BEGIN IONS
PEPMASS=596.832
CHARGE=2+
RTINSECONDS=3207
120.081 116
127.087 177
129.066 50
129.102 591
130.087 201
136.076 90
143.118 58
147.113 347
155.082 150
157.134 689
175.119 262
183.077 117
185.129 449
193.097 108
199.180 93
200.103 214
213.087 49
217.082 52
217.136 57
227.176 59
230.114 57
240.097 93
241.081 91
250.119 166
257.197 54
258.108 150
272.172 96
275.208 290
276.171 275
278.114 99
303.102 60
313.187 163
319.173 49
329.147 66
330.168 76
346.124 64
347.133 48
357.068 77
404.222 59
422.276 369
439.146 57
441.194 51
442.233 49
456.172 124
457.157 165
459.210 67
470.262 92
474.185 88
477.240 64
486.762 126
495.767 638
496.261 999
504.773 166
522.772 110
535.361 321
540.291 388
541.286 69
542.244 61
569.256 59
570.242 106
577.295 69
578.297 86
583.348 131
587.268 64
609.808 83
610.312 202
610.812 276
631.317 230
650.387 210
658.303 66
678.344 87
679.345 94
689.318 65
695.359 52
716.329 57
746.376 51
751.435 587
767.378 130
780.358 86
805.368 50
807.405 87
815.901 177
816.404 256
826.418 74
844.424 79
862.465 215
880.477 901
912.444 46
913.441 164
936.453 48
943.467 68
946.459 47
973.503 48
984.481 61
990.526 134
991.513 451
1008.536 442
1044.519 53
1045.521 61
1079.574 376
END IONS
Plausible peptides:
  LAQETDIFKK, probability 0.99
Matched intensity: 63% | Cleavages seen: 9 of 9 | Protein match: 40S small subunit processome assembly factor 1 (FSAF1, Q8NDD1) | Residues whose order the peaks leave open: none
Peak identities: 120.081 is Imm-F, 129.102 is y1-H2O, 130.087 is y1-NH3, 147.113 is y1, 157.134 is a2, 185.129 is b2, 200.103 is internal-AQ, 217.082 is internal-TD, 230.114 is internal-QE-CO, 240.097 is internal-QE-H2O, 257.197 is y2-H2O, 258.108 is internal-QE, 275.208 is y2, 276.171 is internal-FK, 313.187 is b3, 329.147 is internal-AQE, 330.168 is internal-TDI, 346.124 is internal-ETD, 422.276 is y3, 442.233 is b4, 459.210 is internal-ETDI, 474.185 is internal-QETD, 495.767 is y8-H2O++, 496.261 is y8-NH3++, 504.773 is y8++, 535.361 is y4, 540.291 is y9++, 650.387 is y5, 658.303 is b6, 751.435 is y6, 862.465 is y7-H2O, 880.477 is y7, 990.526 is y8-H2O, 991.513 is y8-NH3, 1008.536 is y8, 1079.574 is y9

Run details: Sample source (organism): Homo sapiens. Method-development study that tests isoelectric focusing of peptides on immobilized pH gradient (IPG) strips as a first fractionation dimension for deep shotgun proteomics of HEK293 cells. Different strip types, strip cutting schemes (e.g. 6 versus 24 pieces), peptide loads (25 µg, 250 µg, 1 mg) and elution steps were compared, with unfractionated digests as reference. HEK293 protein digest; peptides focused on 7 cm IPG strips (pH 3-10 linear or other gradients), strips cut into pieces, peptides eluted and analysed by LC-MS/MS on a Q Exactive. Conditions of this sample: run type: fraction series; strain: HEK293; material: cells; dose: 250 µg peptide; fraction: 05. Digested with trypsin. Spectra were acquired by HCD fragmentation.